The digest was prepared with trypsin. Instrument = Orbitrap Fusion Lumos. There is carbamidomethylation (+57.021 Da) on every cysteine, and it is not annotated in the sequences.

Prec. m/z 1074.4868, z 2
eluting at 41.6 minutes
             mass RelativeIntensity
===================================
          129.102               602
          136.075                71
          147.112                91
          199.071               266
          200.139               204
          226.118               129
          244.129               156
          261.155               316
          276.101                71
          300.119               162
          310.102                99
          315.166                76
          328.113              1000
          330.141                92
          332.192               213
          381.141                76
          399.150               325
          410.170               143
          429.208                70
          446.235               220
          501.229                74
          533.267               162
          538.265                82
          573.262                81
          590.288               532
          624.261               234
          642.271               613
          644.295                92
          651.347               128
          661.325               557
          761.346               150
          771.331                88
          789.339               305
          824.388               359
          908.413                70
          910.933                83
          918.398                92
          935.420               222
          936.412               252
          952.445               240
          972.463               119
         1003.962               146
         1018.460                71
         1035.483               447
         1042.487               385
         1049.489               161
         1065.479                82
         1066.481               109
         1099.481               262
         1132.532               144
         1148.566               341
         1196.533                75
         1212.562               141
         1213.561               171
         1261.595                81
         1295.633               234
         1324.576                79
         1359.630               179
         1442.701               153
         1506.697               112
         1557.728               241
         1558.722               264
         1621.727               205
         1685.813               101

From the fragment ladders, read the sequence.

Neutral precursor mass: 2146.959 Da, from m/z 1074.4868 at charge 2+.

For the y series, read from the C-terminus and start from water plus a proton (19.018):
y1 147.112: +128.094 = K
y2 261.155: +114.043 = N
y3 332.192: +71.037 = A
y4 446.235: +114.043 = N
y5 533.267: +87.032 = S
y6 590.288: +57.021 = G
y7 661.325: +71.037 = A
y8 824.388: +163.063 = Y
y9 952.445: +128.057 = Q
y10 1099.481: +147.036 = M(+15.99)
y11 1212.562: +113.081 = L/I
y12 1359.630: +147.068 = F
y13 1506.697: +147.067 = F
y14 1621.727: +115.030 = D
How far from the last y ion to MH+? 526.24 = a gap, not read here

b series | from N-terminus | start H+ (1.007):
b? 199.071: +198.064 = a gap, not read here
b? 328.113: +129.042 = E
b? 399.150: +71.037 = A
b? 642.271: +243.121 = a gap, perhaps D + K, or R + S
b? 789.339: +147.068 = F
b? 936.412: +147.073 = F
b? 1049.489: +113.077 = L/I
b? 1196.533: +147.044 = M(+15.99)
b? 1324.576: +128.043 = Q

The complement of y 1621.727 lies 128.10 from b 399.150: K

Partial sequence: [198.064 Da]EAKDFFLM(ox)QYAGSNANK. Leu and Ile weigh the same, so both are written L.

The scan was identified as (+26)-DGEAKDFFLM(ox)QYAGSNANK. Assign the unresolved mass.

(+26)-DG weighs 198.064, for the gap of 198.064.
Total: 2146.963 Da calculated, 2146.959 Da from the precursor.

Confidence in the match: probable
Marked peaks: 129.102 -> y1-H2O; 136.075 -> Imm-Y; 147.112 -> y1; 199.071 -> b2; 200.139 -> int AK; 244.129 -> y2-NH3; 261.155 -> y2; 276.101 -> int M(ox)Q; 300.119 -> a3; 310.102 -> b3-H2O; 315.166 -> y3-NH3; 328.113 -> b3; 330.141 -> int AGSN; 332.192 -> y3; 381.141 -> b4-H2O; 399.150 -> b4; 410.170 -> int DFF; 429.208 -> y4-NH3; 446.235 -> y4; 533.267 -> y5; 538.265 -> int KDFF; 573.262 -> y6-NH3; 590.288 -> y6; 624.261 -> b6-H2O; 642.271 -> b6; 644.295 -> y7-NH3; 661.325 -> y7; 761.346 -> a7; 771.331 -> b7-H2O; 789.339 -> b7; 824.388 -> y8; 908.413 -> a8; 910.933 -> y16++; 918.398 -> b8-H2O; 935.420 -> y9-NH3; 936.412 -> b8; 952.445 -> y9; 1003.962 -> y18++; 1035.483 -> y10-CH4SO; 1042.487 -> precursor-CH4SO++; 1049.489 -> b9; 1065.479 -> precursor-H2O++; 1099.481 -> y10; 1132.532 -> b10-CH4SO; 1148.566 -> y11-CH4SO; 1196.533 -> b10; 1212.562 -> y11; 1213.561 -> y11 13C; 1295.633 -> y12-CH4SO; 1324.576 -> b11; 1359.630 -> y12; 1442.701 -> y13-CH4SO; 1506.697 -> y13; 1557.728 -> y14-CH4SO; 1558.722 -> y14-CH4SO 13C; 1621.727 -> y14; 1685.813 -> y15-CH4SO